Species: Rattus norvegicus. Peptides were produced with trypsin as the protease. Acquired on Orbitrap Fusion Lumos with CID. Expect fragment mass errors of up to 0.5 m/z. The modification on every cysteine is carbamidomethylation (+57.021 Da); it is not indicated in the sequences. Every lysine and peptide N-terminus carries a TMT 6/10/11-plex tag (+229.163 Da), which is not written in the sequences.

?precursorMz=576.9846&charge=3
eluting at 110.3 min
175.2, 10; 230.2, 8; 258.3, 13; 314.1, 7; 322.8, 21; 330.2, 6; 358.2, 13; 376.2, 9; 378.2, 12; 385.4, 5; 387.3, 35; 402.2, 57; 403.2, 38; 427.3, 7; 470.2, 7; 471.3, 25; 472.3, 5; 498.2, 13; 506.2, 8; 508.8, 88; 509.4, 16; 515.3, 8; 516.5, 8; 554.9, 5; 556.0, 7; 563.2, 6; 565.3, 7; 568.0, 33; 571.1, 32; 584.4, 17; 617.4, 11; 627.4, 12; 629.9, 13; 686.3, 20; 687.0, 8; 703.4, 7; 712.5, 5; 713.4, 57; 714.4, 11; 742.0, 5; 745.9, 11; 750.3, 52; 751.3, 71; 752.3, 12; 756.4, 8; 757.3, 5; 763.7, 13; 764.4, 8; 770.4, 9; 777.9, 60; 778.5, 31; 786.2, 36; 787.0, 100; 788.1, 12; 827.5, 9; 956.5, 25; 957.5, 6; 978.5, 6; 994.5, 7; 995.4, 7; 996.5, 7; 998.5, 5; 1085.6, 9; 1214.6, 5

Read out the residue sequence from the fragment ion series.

The neutral mass calculated from the precursor m/z 576.9846 and charge 3+ is 1727.932 Da.

b series read N-terminus first; origin at a proton (1.007):
b1 358.2: +357.2 = Q with the terminal +229.16
b2 471.3: +113.1 = L/I
b3 584.4: +113.1 = L/I
b4 713.4: +129.0 = E
b5 770.4: +57.0 = G
b6 827.5: +57.1 = G
b7 956.5: +129.0 = E
b8 1085.6: +129.1 = E
b9 1214.6: +129.0 = E
Last b ion to MH+ minus water: 496.3 = a gap of unknown composition

That gives QLLEGGEEE(496.3 Da); these steps do not settle the rest. Any L could be I.

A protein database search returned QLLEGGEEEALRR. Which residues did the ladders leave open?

ALRR accounts for the 496.3 gap (calc. 496.323).
Its calculated mass is 1727.937 Da, and the precursor gives 1727.932.

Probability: 0.99
Peak annotations: 175.2 -> y1 | 515.3 -> y4 | 258.3 -> y4++ | 322.8 -> y5++ | 387.3 -> y6++ | 508.8 -> y9++ | 629.9 -> y11++ | 686.3 -> y12++ | 358.2 -> b1 | 471.3 -> b2 | 584.4 -> b3 | 713.4 -> b4 | 770.4 -> b5 | 827.5 -> b6 | 956.5 -> b7 | 1085.6 -> b8 | 1214.6 -> b9 | 777.9 -> b12++ | 427.3 -> y3-NH3 | 498.2 -> y4-NH3 | 627.4 -> y5-NH3 | 756.4 -> y6-NH3 | 378.2 -> y6-H2O++ | 998.5 -> y9-H2O | 330.2 -> a1 | 571.1 -> prec-H2O+++ | 472.3 -> b2 isotope | 714.4 -> b4 isotope | 957.5 -> b7 isotope